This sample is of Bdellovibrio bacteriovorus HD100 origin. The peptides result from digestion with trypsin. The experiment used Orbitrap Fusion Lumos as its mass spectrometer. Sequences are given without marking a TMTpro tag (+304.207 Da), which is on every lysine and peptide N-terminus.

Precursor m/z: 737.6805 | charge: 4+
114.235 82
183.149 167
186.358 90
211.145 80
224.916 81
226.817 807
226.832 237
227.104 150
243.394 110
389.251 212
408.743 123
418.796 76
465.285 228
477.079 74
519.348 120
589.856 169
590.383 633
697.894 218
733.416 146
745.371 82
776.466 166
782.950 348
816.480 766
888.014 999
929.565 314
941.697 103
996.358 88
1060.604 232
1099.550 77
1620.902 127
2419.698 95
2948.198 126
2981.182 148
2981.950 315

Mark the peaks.
* 183.149 = internal IP-CO
* 211.145 = internal IP
* 227.104 = internal PE
* 389.251 = y3
* 519.348 = b2
* 589.856 = y7^2
* 590.383 = b3
* 697.894 = y9^2
* 733.416 = y10^2
* 782.950 = y11^2
* 816.480 = b5
* 888.014 = y13^2
* 929.565 = b6
* 1060.604 = b7

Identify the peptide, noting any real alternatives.
TLAPEIMIPLVATDKELDTLR (confidence 99%)